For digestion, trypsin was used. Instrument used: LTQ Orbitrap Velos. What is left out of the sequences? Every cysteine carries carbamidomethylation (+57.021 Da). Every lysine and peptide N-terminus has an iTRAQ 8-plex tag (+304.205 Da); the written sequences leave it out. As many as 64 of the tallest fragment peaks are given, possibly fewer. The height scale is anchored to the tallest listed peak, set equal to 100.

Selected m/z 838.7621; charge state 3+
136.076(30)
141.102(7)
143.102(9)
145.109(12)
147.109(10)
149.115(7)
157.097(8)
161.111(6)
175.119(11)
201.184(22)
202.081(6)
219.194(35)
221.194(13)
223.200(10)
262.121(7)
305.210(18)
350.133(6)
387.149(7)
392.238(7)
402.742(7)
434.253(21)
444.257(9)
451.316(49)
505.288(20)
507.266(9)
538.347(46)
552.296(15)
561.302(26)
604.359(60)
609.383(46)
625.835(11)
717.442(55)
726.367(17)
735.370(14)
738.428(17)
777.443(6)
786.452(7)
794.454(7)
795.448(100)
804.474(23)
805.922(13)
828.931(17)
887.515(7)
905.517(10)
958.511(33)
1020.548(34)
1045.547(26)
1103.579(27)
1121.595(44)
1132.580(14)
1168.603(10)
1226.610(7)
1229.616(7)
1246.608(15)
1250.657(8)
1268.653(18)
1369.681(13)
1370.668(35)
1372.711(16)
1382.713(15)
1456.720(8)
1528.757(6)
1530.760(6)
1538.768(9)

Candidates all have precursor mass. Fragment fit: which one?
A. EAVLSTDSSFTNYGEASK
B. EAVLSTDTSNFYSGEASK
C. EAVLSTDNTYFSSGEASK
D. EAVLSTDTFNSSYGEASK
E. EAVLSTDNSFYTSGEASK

D
b and y ions matched to peaks: 13 for A, 14 for B, 12 for C, 19 for D and 12 for E.

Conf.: 99%
Matched peaks: immonium Y at 136.076, int. NS at 202.081, tag ion at 305.210, int. YGE at 350.133, b1+ at 434.253, y1+ at 451.316, b2+ at 505.288, y2+ at 538.347, b3+ at 604.359, y3+ at 609.383, b4+ at 717.442, y4+ at 738.428, y5-H2O+ at 777.443, y5+ at 795.448, b5+ at 804.474, b6-H2O+ at 887.515, b6+ at 905.517, y6+ at 958.511, b7+ at 1020.548, y7+ at 1045.547, b8-H2O+ at 1103.579, b8+ at 1121.595, y8+ at 1132.580, y9+ at 1246.608, b9-H2O+ at 1250.657, b9+ at 1268.653, b10+ at 1382.713, b12-H2O+ at 1538.768